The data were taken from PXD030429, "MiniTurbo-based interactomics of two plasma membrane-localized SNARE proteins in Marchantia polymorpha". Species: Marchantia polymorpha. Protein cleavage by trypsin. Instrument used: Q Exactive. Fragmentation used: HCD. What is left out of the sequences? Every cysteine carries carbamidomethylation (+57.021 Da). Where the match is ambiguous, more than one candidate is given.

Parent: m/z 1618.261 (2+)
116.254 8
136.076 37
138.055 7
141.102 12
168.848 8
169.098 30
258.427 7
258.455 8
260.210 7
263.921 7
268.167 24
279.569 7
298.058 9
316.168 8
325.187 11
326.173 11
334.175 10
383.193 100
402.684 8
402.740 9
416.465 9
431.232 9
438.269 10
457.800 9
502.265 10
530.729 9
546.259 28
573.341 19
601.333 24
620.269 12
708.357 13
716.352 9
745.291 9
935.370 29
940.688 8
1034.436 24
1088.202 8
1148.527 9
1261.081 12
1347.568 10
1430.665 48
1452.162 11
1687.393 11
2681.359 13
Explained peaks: Y immonium (136.076), int(PAV) (268.167), b3-H2O (316.168), int(DPL) (326.173), b3 (334.175), int(PAVD) (383.193), b4 (431.232), b5 (502.265), a6 (573.341), b6 (601.333), y5 (620.269), b7 (716.352), y8 (935.370), y9 (1034.436), y12 (1430.665)
ID: GIYPAVDPLDSTSTM(+15.99)LQPWIVGEEHYETA
Assignment confidence: 0.90
Mods: oxidation on M15
Theoretical neutral mass: 3234.5067 Da
Matched intensity: 55%
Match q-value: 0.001
Protein's organism: Marchantia polymorpha
Neutral mass: 3234.507 Da
Residues the ladder does not order: G1-Y3, P8-Q17, P18-I20, G22-E24, H25-A29